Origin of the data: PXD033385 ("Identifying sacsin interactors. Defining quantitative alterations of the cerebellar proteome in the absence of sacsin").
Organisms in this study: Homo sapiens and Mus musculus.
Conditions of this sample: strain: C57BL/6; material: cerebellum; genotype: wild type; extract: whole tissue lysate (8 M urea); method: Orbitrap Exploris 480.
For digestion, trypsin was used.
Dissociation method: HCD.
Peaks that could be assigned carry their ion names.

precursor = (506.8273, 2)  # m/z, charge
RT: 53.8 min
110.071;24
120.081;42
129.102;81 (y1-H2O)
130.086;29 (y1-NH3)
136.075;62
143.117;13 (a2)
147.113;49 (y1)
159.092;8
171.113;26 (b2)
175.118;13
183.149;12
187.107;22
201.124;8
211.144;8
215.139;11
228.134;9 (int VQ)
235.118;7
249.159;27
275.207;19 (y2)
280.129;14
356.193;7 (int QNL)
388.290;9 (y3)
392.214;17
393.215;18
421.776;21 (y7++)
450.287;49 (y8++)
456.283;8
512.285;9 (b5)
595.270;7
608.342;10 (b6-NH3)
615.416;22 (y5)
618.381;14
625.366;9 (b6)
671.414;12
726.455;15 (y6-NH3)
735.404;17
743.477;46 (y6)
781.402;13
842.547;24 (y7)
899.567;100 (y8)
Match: IGVQNLLKK
Match probability: 0.99
Alternative assignments: none close
PTMs: none; Calculated monoisotopic mass: 1011.6441 Da; Precursor error: -4.0 ppm; Intensity explained: 60%; Backbone bonds with an ion: 8 of 8; Residues the ladder does not order: none